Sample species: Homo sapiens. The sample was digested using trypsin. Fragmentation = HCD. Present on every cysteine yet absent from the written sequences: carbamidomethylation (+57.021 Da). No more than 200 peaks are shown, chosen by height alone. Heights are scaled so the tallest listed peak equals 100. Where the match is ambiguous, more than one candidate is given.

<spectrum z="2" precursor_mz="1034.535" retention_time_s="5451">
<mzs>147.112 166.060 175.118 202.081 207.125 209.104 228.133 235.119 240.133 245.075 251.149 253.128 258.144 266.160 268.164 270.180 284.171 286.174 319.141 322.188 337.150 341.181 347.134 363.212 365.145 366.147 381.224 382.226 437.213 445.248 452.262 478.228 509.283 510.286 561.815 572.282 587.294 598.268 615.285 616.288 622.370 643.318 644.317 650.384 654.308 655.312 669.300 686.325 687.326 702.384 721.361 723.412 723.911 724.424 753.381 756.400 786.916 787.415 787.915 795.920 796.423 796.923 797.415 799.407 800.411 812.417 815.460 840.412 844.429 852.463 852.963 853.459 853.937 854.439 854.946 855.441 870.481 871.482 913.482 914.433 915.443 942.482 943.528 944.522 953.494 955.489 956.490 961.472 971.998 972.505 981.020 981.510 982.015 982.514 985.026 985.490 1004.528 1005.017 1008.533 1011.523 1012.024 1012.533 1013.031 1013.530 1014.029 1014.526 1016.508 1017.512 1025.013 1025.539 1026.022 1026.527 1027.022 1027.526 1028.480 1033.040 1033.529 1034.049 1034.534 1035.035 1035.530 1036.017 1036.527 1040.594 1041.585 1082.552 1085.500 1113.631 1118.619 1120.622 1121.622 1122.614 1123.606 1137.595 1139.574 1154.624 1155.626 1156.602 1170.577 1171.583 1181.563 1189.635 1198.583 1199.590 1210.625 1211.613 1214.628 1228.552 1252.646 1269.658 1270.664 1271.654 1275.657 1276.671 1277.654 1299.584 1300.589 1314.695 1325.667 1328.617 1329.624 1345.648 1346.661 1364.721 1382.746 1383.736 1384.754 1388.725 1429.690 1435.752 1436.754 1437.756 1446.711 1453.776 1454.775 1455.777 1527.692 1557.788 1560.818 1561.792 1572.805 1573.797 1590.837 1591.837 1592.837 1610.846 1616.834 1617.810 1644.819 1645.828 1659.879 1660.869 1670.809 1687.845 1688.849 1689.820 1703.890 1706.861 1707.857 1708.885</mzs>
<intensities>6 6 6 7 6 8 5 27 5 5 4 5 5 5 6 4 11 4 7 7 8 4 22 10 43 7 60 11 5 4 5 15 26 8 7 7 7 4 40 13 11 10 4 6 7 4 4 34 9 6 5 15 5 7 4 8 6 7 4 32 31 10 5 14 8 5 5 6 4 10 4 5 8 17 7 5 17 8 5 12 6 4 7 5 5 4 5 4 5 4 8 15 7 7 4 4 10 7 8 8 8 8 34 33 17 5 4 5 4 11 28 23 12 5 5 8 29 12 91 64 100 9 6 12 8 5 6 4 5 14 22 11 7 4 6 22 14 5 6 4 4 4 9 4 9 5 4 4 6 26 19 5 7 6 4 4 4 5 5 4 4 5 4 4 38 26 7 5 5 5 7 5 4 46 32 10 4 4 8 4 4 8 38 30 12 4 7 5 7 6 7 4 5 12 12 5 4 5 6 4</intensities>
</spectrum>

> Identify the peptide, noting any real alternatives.
(carb)-GTYIHALDNGLFTLGAPHK - confident

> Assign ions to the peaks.
147.112 y1 | 202.081 b2 | 207.125 internal-PH-CO | 209.104 internal-HA | 235.119 internal-PH | 251.149 internal-IH | 266.160 y2-H2O | 284.171 y2 | 322.188 internal-IHA | 337.150 a3 | 347.134 b3-H2O | 363.212 y3-H2O | 365.145 b3 | 366.147 b3 isotope | 381.224 y3 | 382.226 y3 isotope | 437.213 internal-HALD | 452.262 y4 | 478.228 b4 | 509.283 y5 | 510.286 y5 isotope | 587.294 a5 | 615.285 b5 | 616.288 b5 isotope | 622.370 y6 | 686.325 b6 | 687.326 b6 isotope | 723.412 y7 | 786.916 y15-H2O++ | 787.415 y15-NH3++ | 787.915 y15-NH3++ isotope | 795.920 y15++ | 796.423 y15++ isotope | 796.923 y15++ 2nd isotope | 799.407 b7 | 800.411 b7 isotope | 844.429 b16++ | 852.463 y16++ | 852.963 y16++ isotope | 853.459 y16++ 2nd isotope | 870.481 y8 | 871.482 y8 isotope | 914.433 b8 | 915.443 b8 isotope | 961.472 b18++ | 1025.539 precursor-H2O++ | 1026.022 precursor-NH3++ | 1026.527 precursor-NH3++ isotope | 1027.022 precursor-NH3++ 2nd isotope | 1027.526 precursor-NH3++ 3rd isotope | 1028.480 b9 | 1034.534 precursor++ | 1035.035 precursor++ isotope | 1035.530 precursor++ 2nd isotope | 1040.594 y10 | 1085.500 b10 | 1137.595 y11-NH3 | 1154.624 y11 | 1155.626 y11 isotope | 1181.563 b11-NH3 | 1198.583 b11 | 1199.590 b11 isotope | 1269.658 y12 | 1270.664 y12 isotope | 1328.617 b12-NH3 | 1329.624 b12-NH3 isotope | 1345.648 b12 | 1346.661 b12 isotope | 1364.721 y13-H2O | 1382.746 y13 | 1435.752 y14-H2O | 1436.754 y14-NH3 | 1437.756 y14-NH3 isotope | 1446.711 b13 | 1453.776 y14 | 1454.775 y14 isotope | 1455.777 y14 2nd isotope | 1572.805 y15-H2O | 1573.797 y15-NH3 | 1590.837 y15 | 1591.837 y15 isotope | 1592.837 y15 2nd isotope | 1670.809 b16-NH3 | 1687.845 b16 | 1688.849 b16 isotope

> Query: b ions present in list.
b2, b3, b4, b5, b6, b7, b8, b9, b10, b11, b12, b13, b16 and b18.

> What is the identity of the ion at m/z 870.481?
m/z 870.481 is labelled y8, which refers to the last 8 residues (FTLGAPHK), charge 1+.

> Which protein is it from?
Protein FRG1 (FRG1, Q14331), residues 67 to 85.

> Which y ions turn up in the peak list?
y1, y2, y3, y4, y5, y6, y7, y8, y10, y11, y12, y13, y14, y15 and y16.